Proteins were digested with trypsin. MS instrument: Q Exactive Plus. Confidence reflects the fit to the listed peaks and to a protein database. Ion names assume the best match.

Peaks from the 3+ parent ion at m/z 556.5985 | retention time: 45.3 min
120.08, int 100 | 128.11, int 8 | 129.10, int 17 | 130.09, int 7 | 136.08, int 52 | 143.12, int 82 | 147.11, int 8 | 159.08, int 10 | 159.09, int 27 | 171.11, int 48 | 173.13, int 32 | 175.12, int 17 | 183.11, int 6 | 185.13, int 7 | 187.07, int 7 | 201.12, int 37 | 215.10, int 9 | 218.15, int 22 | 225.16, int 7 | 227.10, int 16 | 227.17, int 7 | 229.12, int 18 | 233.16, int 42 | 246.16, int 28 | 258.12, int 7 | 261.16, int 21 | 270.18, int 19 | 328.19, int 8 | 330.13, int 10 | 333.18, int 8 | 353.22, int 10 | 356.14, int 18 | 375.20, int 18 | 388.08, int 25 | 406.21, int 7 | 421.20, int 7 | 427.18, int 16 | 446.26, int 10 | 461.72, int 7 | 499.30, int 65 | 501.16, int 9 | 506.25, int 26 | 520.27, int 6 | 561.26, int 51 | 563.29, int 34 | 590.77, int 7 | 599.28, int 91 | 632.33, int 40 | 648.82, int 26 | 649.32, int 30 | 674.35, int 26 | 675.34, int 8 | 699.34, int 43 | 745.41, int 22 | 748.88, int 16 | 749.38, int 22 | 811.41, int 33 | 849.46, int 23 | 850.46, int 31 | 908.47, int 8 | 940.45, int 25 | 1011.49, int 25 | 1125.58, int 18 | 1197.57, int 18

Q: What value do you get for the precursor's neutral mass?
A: First m/z − 1.00728, then × 3: 1666.774 Da.

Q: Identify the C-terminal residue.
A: Lysine (K).

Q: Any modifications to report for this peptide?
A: Nope.

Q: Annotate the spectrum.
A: 147.11 y1, 218.15 y2, 333.18 y3, 446.26 y4, 632.33 y6, 745.41 y7, 908.47 y8, 187.07 b2, 129.10 y1-H2O, 130.09 y1-NH3, 201.12 y2-NH3, 159.08 a2, 330.13 EEA internal, 356.14 PEE internal, 427.18 PEEA internal, 120.08 immonium F, 136.08 immonium Y

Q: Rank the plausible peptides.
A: {"DAFPEEAYIADLDAK": "secure"}
Likely interfering peptide: GLVTVWAEHIADEAR, 3+, precursor 556.29. Ions: 171.11 b2, 175.12 y1, 246.16 y2, 270.18 b3, 375.20 y3, 561.26 y5, 674.35 y6, 940.45 y8, 1011.49 y9, 1197.57 y10